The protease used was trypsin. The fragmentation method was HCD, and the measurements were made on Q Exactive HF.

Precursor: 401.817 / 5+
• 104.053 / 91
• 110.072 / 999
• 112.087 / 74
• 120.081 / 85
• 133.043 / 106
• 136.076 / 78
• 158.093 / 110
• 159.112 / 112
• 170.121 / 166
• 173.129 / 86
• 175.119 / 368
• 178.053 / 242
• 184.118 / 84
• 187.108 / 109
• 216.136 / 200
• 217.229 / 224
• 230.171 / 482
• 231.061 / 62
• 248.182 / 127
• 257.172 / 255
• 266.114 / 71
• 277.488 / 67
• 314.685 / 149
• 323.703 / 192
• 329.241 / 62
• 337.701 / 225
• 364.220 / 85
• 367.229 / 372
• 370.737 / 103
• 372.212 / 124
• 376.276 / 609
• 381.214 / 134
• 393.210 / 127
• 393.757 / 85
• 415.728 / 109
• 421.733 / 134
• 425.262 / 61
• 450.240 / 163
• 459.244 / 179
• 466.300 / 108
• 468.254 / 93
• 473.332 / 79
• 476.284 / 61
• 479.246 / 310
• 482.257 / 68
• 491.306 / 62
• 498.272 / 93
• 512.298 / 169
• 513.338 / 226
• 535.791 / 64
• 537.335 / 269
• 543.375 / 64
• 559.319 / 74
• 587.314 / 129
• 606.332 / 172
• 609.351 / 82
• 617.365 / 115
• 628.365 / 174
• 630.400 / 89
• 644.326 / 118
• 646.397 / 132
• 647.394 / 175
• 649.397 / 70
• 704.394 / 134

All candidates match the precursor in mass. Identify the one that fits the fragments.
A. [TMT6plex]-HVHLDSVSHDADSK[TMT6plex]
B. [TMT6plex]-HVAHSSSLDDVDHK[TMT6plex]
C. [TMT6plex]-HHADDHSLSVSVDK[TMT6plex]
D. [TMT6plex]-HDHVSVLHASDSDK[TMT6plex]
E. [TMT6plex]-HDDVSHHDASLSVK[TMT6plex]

Selected: B, [TMT6plex]-HVAHSSSLDDVDHK[TMT6plex]. Series b and y, matched ions: 4 for A, 16 for B, 4 for C, 5 for D and 4 for E.

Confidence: 0.99
Identified fragments:
| m/z | ion |
|---|---|
| 110.072 | imm(H) |
| 184.118 | b1++ |
| 230.171 | intact tag |
| 231.061 | int(DD) |
| 257.172 | y2++ |
| 314.685 | y3++ |
| 337.701 | b4++ |
| 364.220 | y4++ |
| 367.229 | b1 |
| 372.212 | b5-H2O++ |
| 376.276 | y1 |
| 381.214 | b5++ |
| 415.728 | b6-H2O++ |
| 421.733 | y5++ |
| 459.244 | b7-H2O++ |
| 466.300 | b2 |
| 468.254 | b7++ |
| 479.246 | y6++ |
| 513.338 | y2 |
| 535.791 | y7++ |
| 537.335 | b3 |
| 628.365 | y3 |